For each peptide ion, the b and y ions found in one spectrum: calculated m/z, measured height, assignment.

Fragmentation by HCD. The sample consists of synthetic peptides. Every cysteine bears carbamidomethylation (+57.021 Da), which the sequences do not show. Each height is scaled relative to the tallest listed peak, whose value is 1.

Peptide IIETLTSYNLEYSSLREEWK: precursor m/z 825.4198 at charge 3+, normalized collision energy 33
147.113,0.37 y1
227.175,1.00 b2
333.192,0.36 y2
356.218,0.27 b3
457.266,0.13 b4
462.235,0.11 y3
747.378,0.10 y5
777.383,0.12 y12^2+
858.915,0.14 y13^2+
902.431,0.37 y14^2+
947.495,0.31 y7
952.955,0.62 y15^2+
1009.497,0.36 y16^2+
1034.526,0.50 y8
1035.536,0.34 b9
1060.021,0.11 y17^2+
1124.542,0.45 y18^2+
1197.590,0.70 y9
1326.632,0.69 y10
1439.717,0.26 y11
1553.759,0.23 y12

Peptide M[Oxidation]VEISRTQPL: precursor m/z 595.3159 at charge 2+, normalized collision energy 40
132.102,0.07 y1
229.155,0.97 y2
247.111,0.28 b2
357.213,0.04 y3
376.154,0.33 b3
458.261,0.04 y4
614.362,0.07 y5
701.394,0.50 y6
732.371,0.02 b6
814.478,0.59 y7
833.419,0.04 b7
943.521,1.00 y8
961.477,0.11 b8
1042.589,0.15 y9

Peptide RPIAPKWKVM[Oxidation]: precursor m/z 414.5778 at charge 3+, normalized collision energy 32
166.053,0.20 y1
254.161,0.15 b2
265.122,0.18 y2
268.171,0.01 b5^2+
332.219,0.01 b6^2+
354.199,0.02 y5^2+
367.245,0.49 b3
393.217,0.14 y3
402.725,0.10 y6^2+
425.258,0.03 b7^2+
438.282,1.00 b4
489.306,0.04 b8^2+
535.335,0.02 b5
538.840,0.02 b9^2+
543.312,0.02 y9^2+
579.296,0.40 y4
663.430,0.13 b6
707.391,0.13 y5
804.444,0.07 y6
849.509,0.04 b7

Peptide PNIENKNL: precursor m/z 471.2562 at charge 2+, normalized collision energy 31
132.102,0.16 y1
212.103,1.00 b2
246.145,0.12 y2
325.187,0.19 b3
374.240,0.14 y3
454.230,0.24 b4
488.283,0.16 y4
568.273,0.15 b5
617.325,0.15 y5
696.367,0.29 b6
730.409,0.18 y6
810.410,0.09 b7
844.452,0.22 y7

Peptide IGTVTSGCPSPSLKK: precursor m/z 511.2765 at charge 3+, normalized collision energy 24
147.113,0.02 y1
171.113,0.13 b2
272.160,0.06 b3
275.208,0.01 y2
286.692,0.03 y5^2+
371.229,0.03 b4
378.734,0.15 y7^2+
458.750,0.02 y8^2+
487.260,0.04 y9^2+
530.776,0.10 y10^2+
572.377,0.17 y5
581.300,0.54 y11^2+
616.330,0.01 b7
630.834,0.24 y12^2+
659.409,0.02 y6
681.358,0.39 y13^2+
709.869,1.00 y14^2+
756.461,0.26 y7
776.361,0.01 b8
916.492,0.01 y8
973.514,0.02 y9
1060.546,0.02 y10
1161.593,0.02 y11

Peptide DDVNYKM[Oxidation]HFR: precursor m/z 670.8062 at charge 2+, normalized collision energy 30
175.119,0.31 y1
231.061,0.34 b2
322.187,0.12 y2
330.130,0.41 b3
444.173,0.24 b4
459.246,0.50 y3
506.245,0.65 y7^2+
555.779,1.00 y8^2+
606.282,0.39 y4
607.236,0.13 b5
613.293,0.19 y9^2+
734.377,0.18 y5
897.440,0.50 y6
1011.483,0.50 y7

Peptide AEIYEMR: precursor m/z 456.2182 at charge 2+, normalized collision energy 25
175.119,0.04 y1
201.087,0.55 b2
299.636,0.04 y4^2+
306.159,0.17 y2
314.171,0.07 b3
356.178,0.10 y5^2+
435.202,0.23 y3
598.265,0.89 y4
711.349,1.00 y5
840.392,0.05 y6

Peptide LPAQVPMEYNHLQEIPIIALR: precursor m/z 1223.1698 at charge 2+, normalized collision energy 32
175.119,0.22 y1
211.144,0.16 b2
282.181,0.12 b3
288.203,0.10 y2
359.240,0.19 y3
410.240,0.73 b4
472.324,0.12 y4
509.308,0.67 b5
682.461,1.00 y6
737.401,0.04 b7
795.545,0.24 y7
825.901,0.03 b14^2+
866.444,0.06 b8
924.588,0.18 y8
969.019,0.96 y16^2+
1018.554,0.19 y17^2+
1052.646,0.37 y9
1082.583,0.05 y18^2+
1118.101,0.11 y19^2+
1143.550,0.06 b10
1165.730,0.29 y10
1280.609,0.11 b11
1302.789,0.20 y11
1393.693,0.08 b12
1416.832,0.16 y12
1579.896,0.19 y13
1650.794,0.10 b14
1708.938,0.08 y14
1763.879,0.12 b15
1839.979,0.06 y15
1937.031,0.88 y16

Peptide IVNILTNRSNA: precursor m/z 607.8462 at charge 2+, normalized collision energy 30
204.098,0.03 y2
213.160,0.33 b2
327.203,0.74 b3
440.287,0.21 b4
447.231,0.03 y4
553.371,0.02 b5
561.274,0.15 y5
662.322,0.70 y6
775.406,1.00 y7
888.490,0.26 y8
924.562,0.03 b8
1002.533,0.71 y9
1011.595,0.03 b9

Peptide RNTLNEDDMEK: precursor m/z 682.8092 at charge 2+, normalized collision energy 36
147.113,0.24 y1
271.151,0.02 b2
276.155,0.13 y2
372.199,0.06 b3
407.196,0.11 y3
485.283,0.12 b4
522.223,0.09 y4
599.326,0.12 b5
637.250,0.02 y5
728.369,0.07 b6
843.396,0.24 b7
958.422,1.00 b8
1089.463,0.16 b9
1218.505,0.14 b10

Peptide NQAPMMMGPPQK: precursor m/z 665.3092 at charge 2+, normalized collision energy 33
147.113,0.20 y1
243.109,0.86 b2
275.171,0.02 y2
314.146,0.37 b3
372.224,0.07 y3
469.277,0.41 y4
508.740,0.10 y9^2+
526.298,0.30 y5
657.339,0.18 y6
788.379,0.15 y7
919.420,0.08 y8
1016.473,1.00 y9
1087.510,0.34 y10
1215.568,0.06 y11

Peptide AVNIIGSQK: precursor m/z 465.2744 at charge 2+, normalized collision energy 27
147.113,0.06 y1
171.113,0.36 b2
275.171,0.02 y2
285.156,0.39 b3
362.203,0.05 y3
380.222,0.03 y7^2+
398.240,0.15 b4
419.225,0.38 y4
429.756,0.03 y8^2+
511.324,0.02 b5
532.309,0.71 y5
645.393,0.24 y6
655.377,0.03 b7
759.436,1.00 y7
858.504,0.02 y8